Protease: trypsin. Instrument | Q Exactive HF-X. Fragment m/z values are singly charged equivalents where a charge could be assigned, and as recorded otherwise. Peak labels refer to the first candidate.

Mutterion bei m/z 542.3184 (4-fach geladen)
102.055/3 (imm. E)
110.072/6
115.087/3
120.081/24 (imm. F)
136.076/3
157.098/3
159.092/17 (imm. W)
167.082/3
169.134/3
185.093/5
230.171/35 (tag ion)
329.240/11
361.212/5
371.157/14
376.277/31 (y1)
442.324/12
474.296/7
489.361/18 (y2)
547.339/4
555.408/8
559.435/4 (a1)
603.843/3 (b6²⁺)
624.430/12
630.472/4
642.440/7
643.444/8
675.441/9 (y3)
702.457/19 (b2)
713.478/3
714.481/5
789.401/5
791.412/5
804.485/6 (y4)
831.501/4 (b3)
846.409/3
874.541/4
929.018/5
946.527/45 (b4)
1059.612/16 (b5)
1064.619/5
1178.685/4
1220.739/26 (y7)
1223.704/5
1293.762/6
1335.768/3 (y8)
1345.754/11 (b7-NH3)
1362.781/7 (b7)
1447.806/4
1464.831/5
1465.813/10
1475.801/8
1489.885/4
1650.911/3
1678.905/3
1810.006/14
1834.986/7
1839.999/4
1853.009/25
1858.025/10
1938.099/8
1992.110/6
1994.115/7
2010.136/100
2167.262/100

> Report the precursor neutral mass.
Multiplying (m/z − 1.00728) by 4 gives a neutral mass of 2165.244 Da.

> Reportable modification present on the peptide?
Yes. To report: a TMT 6/10/11-plex tag on the N-terminus, a TMT 6/10/11-plex tag on K1 and a TMT 6/10/11-plex tag on K11.

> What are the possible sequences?
[+229.1629]-K[+229.1629]DEDLFREWLK[+229.1629] [99%]

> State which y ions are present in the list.
y1, y2, y3, y4, y7 and y8.

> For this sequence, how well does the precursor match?
The calculated m/z is 542.3186, so the error is -0.4 ppm.

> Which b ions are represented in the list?
b2, b3, b4, b5, b6 and b7.

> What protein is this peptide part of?
Barrier-to-autointegration factor (BANF1, O75531), residues 54 to 64.